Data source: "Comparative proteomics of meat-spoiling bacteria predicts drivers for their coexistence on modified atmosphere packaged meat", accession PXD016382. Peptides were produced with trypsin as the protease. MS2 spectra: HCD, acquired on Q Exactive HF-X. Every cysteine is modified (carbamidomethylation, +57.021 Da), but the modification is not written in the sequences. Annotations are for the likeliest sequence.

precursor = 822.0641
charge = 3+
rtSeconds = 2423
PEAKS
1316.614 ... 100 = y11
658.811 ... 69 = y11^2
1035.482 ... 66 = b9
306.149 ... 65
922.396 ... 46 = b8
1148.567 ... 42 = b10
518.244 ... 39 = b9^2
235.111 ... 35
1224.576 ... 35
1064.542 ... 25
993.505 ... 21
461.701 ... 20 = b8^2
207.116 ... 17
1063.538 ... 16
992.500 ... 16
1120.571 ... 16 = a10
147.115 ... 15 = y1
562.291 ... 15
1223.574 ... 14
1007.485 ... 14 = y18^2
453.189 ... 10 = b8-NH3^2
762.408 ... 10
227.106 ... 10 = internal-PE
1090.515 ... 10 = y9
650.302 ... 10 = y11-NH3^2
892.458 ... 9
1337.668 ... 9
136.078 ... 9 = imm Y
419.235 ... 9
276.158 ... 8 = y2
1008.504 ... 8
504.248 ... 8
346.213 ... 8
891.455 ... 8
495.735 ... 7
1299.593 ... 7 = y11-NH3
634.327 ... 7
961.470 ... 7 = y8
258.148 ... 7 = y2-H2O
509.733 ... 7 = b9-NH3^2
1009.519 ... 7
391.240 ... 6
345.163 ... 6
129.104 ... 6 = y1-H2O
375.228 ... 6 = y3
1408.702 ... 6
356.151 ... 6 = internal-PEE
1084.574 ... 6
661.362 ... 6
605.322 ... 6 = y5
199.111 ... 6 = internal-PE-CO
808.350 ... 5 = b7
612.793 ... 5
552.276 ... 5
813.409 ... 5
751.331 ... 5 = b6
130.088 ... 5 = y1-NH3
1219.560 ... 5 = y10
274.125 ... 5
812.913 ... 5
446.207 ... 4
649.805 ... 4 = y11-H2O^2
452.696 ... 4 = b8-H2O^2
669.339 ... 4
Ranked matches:
- MRYDANGNLIPEENNQTEVEK [near certain]
Theoretical neutral mass: 2463.1336 Da; Precursor error: +14.9 ppm; Matched intensity: 58%; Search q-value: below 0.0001; Order not fixed by the main ion series: M1-Y3, D4-N6, N14-Q16, T17-E18
Probably mixed in: AYALCATETVSEAQK, charge 2, m/z 821.40; its peaks: b2 235.11, b3 306.15, y3 346.21, b4 419.24, y5 562.29, y6 661.36, y7 762.41, y8 891.46, y9 992.50, y10 1063.54, y11 1223.57